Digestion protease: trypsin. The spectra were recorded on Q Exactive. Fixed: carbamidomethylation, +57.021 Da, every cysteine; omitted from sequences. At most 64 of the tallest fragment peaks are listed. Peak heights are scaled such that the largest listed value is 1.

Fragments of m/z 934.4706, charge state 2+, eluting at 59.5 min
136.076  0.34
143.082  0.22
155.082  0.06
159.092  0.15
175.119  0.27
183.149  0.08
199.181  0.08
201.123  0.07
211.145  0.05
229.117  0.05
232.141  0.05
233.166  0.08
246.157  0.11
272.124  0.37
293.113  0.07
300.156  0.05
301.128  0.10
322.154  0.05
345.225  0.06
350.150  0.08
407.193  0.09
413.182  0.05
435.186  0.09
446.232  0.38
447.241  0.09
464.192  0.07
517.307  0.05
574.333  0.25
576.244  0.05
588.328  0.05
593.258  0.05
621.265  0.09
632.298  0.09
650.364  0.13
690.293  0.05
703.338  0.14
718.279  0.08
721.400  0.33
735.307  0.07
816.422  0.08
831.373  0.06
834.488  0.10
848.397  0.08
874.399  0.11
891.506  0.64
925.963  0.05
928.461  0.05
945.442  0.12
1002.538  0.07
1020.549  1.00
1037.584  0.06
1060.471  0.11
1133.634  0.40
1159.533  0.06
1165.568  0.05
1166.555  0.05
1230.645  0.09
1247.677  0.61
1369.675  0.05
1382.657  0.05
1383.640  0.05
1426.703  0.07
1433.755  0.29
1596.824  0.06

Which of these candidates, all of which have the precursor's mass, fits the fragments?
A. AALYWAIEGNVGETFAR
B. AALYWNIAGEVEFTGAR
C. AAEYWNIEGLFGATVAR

The peptide is AAEYWNIEGLFGATVAR (C). The number of matched b and y ions is 3 for A, 3 for B and 19 for C.

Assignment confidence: 0.99
Peak labels: 136.076 (Imm-Y), 143.082 (b2), 159.092 (Imm-W), 175.119 (y1), 201.123 (int(TV)), 246.157 (y2), 272.124 (b3), 293.113 (int(EY)), 300.156 (int(IEG)), 301.128 (int(WN)), 322.154 (int(YW-CO)), 345.225 (y3), 350.150 (int(YW)), 407.193 (a4), 435.186 (b4), 464.192 (int(YWN)), 517.307 (y5), 574.333 (y6), 621.265 (b5), 718.279 (b6-NH3), 721.400 (y7), 735.307 (b6), 831.373 (b7-NH3), 834.488 (y8), 848.397 (b7), 891.506 (y9), 925.963 (p-NH3^2), 1002.538 (y10-H2O), 1020.549 (y10), 1133.634 (y11), 1230.645 (y12-NH3), 1247.677 (y12), 1433.755 (y13), 1596.824 (y14)